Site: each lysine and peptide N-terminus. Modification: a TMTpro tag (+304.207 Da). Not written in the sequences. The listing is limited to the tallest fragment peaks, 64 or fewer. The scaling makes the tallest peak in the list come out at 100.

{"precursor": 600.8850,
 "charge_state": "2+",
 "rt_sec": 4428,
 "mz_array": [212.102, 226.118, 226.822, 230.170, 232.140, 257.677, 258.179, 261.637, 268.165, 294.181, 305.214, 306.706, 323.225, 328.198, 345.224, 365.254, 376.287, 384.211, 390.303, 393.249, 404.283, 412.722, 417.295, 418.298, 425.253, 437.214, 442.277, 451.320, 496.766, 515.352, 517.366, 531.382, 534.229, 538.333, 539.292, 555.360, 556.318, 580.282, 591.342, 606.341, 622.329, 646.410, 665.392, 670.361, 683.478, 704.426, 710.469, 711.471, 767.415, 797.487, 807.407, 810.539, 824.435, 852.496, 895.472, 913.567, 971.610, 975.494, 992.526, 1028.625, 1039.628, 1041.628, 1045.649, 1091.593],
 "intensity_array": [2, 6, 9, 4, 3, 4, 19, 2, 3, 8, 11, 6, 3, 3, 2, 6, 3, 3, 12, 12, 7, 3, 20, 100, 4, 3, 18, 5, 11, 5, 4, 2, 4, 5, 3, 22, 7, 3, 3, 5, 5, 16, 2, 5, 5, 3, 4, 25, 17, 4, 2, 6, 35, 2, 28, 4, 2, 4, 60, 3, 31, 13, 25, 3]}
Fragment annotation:
| m/z | ion |
|---|---|
| 345.224 | y3 |
| 555.360 | y5 |
| 797.487 | y7 |
| 404.283 | b1 |
| 517.366 | b2 |
| 646.410 | b3 |
| 913.567 | b6 |
| 328.198 | y3-NH3 |
| 538.333 | y5-NH3 |
| 376.287 | a1 |
| 305.214 | intact tag |
Top candidate: VLEPLGIR
Estimated probability: 0.45
Could also be: VLEPLGLR, probability 0.45
These differ only by I and L, which have the same mass.
Precursor neutral mass: 1199.755 Da
Further peaks fit a co-eluting peptide: LPPVVPAGPNNPLGR (3+, m/z 601.36): y2 232.140, y4 442.277, b2 515.352, y5 556.318, y6 670.361, b4 711.471, y7 767.415, b5 810.539, y8 824.435, y9 895.472, y10 992.526, y11 1091.593

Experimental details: Sample origin: Bdellovibrio bacteriovorus HD100. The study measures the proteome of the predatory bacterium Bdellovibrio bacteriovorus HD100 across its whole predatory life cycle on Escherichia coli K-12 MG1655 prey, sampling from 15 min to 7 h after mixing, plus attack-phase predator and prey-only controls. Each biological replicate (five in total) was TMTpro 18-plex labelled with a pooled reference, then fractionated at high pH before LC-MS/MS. Sample conditions: strain: HD100 and K-12 MG1655; material: cell pellet; genotype: wild type; medium: Ca/HEPES buffer. Digestion was done with trypsin. The mass spectrometer used for acquisition was Orbitrap Fusion Lumos.